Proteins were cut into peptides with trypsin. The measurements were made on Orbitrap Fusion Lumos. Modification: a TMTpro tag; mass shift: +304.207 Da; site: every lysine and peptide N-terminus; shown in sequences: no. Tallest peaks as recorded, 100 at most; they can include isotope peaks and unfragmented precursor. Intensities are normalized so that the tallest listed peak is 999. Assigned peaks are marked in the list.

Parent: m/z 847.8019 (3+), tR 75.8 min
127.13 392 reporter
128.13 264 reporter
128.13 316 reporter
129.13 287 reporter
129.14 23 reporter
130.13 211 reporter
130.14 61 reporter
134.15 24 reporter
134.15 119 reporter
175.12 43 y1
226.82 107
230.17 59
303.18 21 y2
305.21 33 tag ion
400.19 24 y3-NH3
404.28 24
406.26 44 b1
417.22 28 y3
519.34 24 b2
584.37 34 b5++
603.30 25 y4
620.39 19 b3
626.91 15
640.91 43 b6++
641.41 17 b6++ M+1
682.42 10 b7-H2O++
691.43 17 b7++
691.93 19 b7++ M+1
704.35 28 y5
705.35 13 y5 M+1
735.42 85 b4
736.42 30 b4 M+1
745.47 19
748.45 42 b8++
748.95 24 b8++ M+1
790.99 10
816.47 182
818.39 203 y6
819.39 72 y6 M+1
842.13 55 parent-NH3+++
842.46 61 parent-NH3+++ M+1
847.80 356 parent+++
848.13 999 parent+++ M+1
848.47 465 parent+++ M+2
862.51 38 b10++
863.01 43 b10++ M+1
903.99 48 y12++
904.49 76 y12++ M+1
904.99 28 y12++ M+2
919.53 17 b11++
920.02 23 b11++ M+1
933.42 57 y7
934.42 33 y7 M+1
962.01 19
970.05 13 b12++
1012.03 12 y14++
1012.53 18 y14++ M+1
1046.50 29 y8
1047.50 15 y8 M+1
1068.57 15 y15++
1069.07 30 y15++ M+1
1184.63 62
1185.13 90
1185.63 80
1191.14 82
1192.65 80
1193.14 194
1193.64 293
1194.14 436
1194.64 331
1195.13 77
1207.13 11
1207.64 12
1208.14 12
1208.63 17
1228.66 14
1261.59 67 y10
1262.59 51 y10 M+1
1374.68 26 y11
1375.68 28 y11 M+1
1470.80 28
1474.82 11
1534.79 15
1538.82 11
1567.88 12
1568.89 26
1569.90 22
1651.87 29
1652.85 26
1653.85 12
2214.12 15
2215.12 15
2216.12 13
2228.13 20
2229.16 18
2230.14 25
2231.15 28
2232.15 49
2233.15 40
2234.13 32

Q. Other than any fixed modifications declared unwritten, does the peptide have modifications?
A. No, there is none to report.

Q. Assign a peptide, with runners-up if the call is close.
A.
#1 TLTDKLTNIDNTWNQR (confident, 99%)

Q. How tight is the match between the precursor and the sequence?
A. Calculated m/z 847.8021 implies an error of -0.2 ppm.

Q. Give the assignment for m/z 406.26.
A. m/z 406.26 is assigned as b1, that is, the first residue (T), charge 1+.

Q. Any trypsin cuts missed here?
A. 1 left uncut: after K5.